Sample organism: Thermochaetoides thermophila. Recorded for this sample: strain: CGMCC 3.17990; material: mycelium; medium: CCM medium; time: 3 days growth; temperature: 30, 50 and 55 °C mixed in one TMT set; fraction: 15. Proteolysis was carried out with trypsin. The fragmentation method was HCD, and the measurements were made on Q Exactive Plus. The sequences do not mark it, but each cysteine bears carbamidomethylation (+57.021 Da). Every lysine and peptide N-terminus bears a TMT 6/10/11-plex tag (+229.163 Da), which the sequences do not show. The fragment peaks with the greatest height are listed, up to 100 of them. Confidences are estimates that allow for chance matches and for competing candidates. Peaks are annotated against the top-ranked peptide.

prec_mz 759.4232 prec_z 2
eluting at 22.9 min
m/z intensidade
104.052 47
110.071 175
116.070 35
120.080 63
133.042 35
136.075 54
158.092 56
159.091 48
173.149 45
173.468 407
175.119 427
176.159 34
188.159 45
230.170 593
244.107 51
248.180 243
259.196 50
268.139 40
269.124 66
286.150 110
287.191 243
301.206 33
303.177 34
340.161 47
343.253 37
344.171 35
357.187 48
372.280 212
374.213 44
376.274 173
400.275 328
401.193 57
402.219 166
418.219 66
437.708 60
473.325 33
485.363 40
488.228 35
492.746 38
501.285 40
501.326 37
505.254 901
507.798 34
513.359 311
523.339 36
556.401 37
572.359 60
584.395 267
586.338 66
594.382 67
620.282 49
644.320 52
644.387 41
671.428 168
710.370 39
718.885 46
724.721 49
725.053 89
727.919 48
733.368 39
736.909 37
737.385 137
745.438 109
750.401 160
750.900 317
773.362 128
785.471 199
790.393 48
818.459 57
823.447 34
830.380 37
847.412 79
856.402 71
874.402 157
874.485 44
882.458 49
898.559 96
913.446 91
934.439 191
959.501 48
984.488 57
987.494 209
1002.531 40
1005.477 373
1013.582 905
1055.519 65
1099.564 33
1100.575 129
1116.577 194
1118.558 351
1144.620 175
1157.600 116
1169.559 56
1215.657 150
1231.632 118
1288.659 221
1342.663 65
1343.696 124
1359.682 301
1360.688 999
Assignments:
104.052 → imm M
158.092 → y1-NH3
175.119 → y1
230.170 → whole tag
259.196 → a1
286.150 → y2-NH3
287.191 → b1
303.177 → y2
357.187 → y3-NH3
372.280 → a2
374.213 → y3
400.275 → b2
485.363 → a3
488.228 → y4-NH3
505.254 → y4
513.359 → b3
556.401 → a4
584.395 → b4
620.282 → y5
671.428 → b5
733.368 → y6
750.900 → precursor-NH3²⁺
785.471 → b6
830.380 → y7-NH3
847.412 → y7
898.559 → b7
934.439 → y8
1005.477 → y9
1013.582 → b8
1118.558 → y10
1144.620 → b9
1215.657 → b10
Interpretation: GILASNLDMAQR (confidence 90%)
Modified residues: only the fixed ones
Chemical formula: C61[13C]4H113N18[15N]O20S
Theoretical neutral mass: 1516.8235 Da
Matched intensity: 51%
Cleavages seen: 11 of 11
Protein match: MOZ protein represents a chromatin-associated acetyltransferase (CTHT_0027070, G0S6W1)
Position in protein: 258-269
Protein's organism: Chaetomium thermophilum